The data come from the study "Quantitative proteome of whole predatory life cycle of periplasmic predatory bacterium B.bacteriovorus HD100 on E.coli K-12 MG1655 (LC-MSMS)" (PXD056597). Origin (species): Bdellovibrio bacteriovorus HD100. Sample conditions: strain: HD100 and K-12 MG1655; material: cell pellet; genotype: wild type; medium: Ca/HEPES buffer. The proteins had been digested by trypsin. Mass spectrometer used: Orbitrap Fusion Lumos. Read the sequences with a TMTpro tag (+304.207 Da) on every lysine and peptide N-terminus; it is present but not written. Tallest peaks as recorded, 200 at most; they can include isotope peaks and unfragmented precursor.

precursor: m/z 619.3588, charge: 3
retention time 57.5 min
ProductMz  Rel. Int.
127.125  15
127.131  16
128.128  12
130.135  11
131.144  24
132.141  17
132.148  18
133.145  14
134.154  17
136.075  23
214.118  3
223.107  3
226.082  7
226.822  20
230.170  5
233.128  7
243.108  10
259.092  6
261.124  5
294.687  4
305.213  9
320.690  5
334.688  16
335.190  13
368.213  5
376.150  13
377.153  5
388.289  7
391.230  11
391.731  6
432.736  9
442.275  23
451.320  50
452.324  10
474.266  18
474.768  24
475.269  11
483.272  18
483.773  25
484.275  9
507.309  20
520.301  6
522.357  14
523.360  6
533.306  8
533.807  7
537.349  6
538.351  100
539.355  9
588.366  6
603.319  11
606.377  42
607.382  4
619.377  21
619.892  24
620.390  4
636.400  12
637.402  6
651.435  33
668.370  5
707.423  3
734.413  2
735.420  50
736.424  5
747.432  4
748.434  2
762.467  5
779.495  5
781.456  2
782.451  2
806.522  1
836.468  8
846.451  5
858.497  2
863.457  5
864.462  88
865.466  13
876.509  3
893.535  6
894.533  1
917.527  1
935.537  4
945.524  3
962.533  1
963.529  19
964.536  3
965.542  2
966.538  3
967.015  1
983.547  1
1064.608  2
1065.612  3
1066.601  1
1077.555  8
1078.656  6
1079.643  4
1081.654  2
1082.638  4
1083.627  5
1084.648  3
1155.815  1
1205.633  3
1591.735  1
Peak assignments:
451.32,y1
538.35,y2
651.44,y3
779.50,y4
893.54,y5
484.28,y10^3
507.31,b2
606.38,b3
735.42,b4
864.46,b5
963.53,b6
1205.63,b8
762.47,y4-NH3
876.51,y5-NH3
588.37,b3-H2O
846.45,b5-H2O
945.52,b6-H2O
707.42,a4
836.47,a5
935.54,a6
214.12,int(VN)
243.11,int(NQ)
259.09,int(EE)
305.21,tag ion
127.13,reporter ion
127.13,reporter ion
128.13,reporter ion
130.14,reporter ion
131.14,reporter ion
132.14,reporter ion
132.15,reporter ion
133.15,reporter ion
134.15,reporter ion
452.32,y1 13C
539.36,y2 13C
607.38,b3 13C
736.42,b4 13C
865.47,b5 13C
894.53,y5 13C
964.54,b6 13C
965.54,b6 13C2
Best hit: TTVEEVNQLSK - almost certain, 99%
Modified residues: only the fixed ones; Chemical formula: C68[13C]14H140N16[15N]4O27; Calculated monoisotopic mass: 1855.0548 Da; Share of listed intensity explained: 59%; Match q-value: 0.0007; Protein match: Flagellar hook-associated protein 1 (flgK, Q6MQD3); Residues: 168-178; Protein's organism: Bdellovibrio bacteriovorus; Precursor neutral mass: 1855.055 Da
Probable second peptide in the scan: HPEITTVPYDSYQNAK, charge 4, m/z 618.58; its peaks: y2 522.36, y3 636.40, b3 668.37, b4 781.46, b6 983.55